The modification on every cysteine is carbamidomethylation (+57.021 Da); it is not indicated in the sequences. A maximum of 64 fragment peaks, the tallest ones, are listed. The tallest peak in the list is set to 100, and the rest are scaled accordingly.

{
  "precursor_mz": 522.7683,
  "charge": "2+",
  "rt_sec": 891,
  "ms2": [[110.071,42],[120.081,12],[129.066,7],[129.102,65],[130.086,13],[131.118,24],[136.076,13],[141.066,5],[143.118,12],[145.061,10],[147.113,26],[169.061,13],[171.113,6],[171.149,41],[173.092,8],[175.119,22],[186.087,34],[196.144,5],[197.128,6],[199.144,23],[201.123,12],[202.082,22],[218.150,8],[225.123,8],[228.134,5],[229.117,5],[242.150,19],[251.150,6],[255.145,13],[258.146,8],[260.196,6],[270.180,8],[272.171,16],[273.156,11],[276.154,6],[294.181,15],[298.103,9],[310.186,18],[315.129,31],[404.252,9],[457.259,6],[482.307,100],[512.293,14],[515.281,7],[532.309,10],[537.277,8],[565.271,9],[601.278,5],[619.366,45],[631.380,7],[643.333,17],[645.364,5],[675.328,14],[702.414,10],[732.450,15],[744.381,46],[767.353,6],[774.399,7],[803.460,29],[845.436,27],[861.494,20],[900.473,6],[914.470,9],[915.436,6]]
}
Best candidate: SGGVTMSHLR
Probability: 0.99
Not ruled out: none found
Modified residues: none; Precursor mass error: +3.7 ppm; Matched intensity: 17%; Backbone bonds with an ion: 6 of 9; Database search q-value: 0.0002; Order taken from the database: S1-G2, S7-L9
Ions assigned: 175.12 y1; 512.29 y4; 643.33 y5; 744.38 y6; 900.47 y8; 145.06 b2; 202.08 b3; 110.07 immonium H

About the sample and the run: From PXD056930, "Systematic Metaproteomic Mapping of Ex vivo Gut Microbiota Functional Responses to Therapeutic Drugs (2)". Conditions of this sample: organism: human gut metagenome; material: feces (ex vivo cultured gut microbiota). The proteins were cleaved with trypsin. Acquisition details: instrument Orbitrap Exploris 480, fragmentation HCD.